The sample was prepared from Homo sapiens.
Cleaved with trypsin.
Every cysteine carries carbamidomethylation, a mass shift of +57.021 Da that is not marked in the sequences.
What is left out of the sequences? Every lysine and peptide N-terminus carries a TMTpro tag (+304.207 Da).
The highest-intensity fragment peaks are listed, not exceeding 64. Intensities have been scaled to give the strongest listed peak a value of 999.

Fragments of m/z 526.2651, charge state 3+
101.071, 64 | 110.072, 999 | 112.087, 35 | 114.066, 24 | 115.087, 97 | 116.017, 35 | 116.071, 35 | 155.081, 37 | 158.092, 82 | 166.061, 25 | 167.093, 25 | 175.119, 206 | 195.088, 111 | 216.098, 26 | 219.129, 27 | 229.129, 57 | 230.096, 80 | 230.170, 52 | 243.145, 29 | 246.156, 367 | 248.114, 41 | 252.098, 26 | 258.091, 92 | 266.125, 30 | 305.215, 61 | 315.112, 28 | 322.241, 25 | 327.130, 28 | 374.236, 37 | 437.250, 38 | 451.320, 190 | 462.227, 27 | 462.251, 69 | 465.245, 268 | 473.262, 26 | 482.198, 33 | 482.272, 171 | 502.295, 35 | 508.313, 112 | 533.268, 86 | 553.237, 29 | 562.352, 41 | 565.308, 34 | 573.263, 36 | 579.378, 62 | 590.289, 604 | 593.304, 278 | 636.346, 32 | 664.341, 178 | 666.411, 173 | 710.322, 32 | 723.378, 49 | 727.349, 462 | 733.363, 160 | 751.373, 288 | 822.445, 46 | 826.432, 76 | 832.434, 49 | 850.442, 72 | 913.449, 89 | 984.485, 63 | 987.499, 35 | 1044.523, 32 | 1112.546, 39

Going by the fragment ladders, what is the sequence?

The neutral mass is 1575.773 Da for the 3+ precursor at m/z 526.2651.

For the y series, read from the C-terminus and start from water plus a proton (19.018):
y1 175.119: +156.101 = R
y2 246.156: +71.037 = A
y4 462.227: +216.071 = a gap that may be D + T, or E + S (this step gives no order)
y5 533.268: +71.041 = A
y6 590.289: +57.021 = G
y7 727.349: +137.060 = H
y9 913.449: +186.100 = a gap that may be S + V (this step gives no order)
y10 984.485: +71.036 = A
y11 1112.546: +128.061 = Q
MH+ - last y ion: 464.23 = C(+57.02) with the terminal +304.21

The b ions, taken from the N-terminus, build up from a proton (1.007):
b1 465.245: +464.238 = C(+57.02) with the terminal +304.21
b2 593.304: +128.059 = Q
b3 664.341: +71.037 = A
b4 751.373: +87.032 = S
b5 850.442: +99.069 = V
b6 987.499: +137.057 = H
b7 1044.523: +57.024 = G

These singly charged ions give only part of the sequence: CQASVHGA[216.071]AR.

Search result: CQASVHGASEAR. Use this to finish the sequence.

- SE: calculated 216.075, observed 216.071
The peptide's calculated mass is 1575.775 Da.

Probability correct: 99%
Peak assignments:
immonium H: 110.072
y6: 590.289
y7: 727.349
y2: 246.156
b4: 751.373
b2: 593.304
b1: 465.245
y1: 175.119
b3: 664.341
b4-H2O: 733.363
int HG: 195.088
y9: 913.449
y5: 533.268
y1-NH3: 158.092
b5: 850.442
immonium Q: 101.071
y10: 984.485
intact tag: 305.215
y2-NH3: 229.129
a4: 723.378
b5-H2O: 832.434
a5: 822.445
y11: 1112.546
a1: 437.250
y6-NH3: 573.263
immonium R-NH3: 112.087
b6: 987.499
a2: 565.308
a3: 636.346
b7: 1044.523
y7-NH3: 710.322
int HGA: 266.125
y4: 462.227
int GAS: 216.098
int HG-CO: 167.093